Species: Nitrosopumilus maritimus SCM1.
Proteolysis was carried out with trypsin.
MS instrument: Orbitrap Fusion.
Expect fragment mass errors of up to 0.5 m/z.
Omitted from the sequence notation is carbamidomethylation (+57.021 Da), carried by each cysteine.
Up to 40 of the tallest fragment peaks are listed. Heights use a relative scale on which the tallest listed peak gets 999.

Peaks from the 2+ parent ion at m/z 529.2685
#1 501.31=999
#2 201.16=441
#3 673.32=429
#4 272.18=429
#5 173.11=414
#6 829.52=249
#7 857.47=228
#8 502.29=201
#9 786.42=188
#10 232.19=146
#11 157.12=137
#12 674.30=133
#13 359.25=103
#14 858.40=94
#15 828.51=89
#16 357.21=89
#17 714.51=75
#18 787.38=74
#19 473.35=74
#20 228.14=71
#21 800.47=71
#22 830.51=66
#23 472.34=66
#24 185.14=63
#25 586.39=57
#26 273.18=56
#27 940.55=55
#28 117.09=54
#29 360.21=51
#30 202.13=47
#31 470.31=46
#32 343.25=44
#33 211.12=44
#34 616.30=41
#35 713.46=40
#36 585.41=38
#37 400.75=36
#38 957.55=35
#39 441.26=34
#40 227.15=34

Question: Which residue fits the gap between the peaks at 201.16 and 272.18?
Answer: The interval measures 71.02 and matches alanine (A), residue mass 71.04.

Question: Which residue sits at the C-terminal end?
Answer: Arginine [R].

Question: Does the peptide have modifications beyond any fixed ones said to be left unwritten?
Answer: None to report.

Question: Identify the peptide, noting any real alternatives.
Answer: SLAIGDPGDGR 0.99

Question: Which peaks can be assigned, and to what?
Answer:
* 501.31 = y5
* 201.16 = b2
* 673.32 = y7
* 272.18 = b3
* 173.11 = a2
* 857.47 = y9
* 502.29 = y5 13C
* 786.42 = y8
* 232.19 = y2
* 157.12 = y1-H2O
* 674.30 = y7 13C
* 858.40 = y9 13C
* 357.21 = a4
* 787.38 = y8 13C
* 616.30 = y6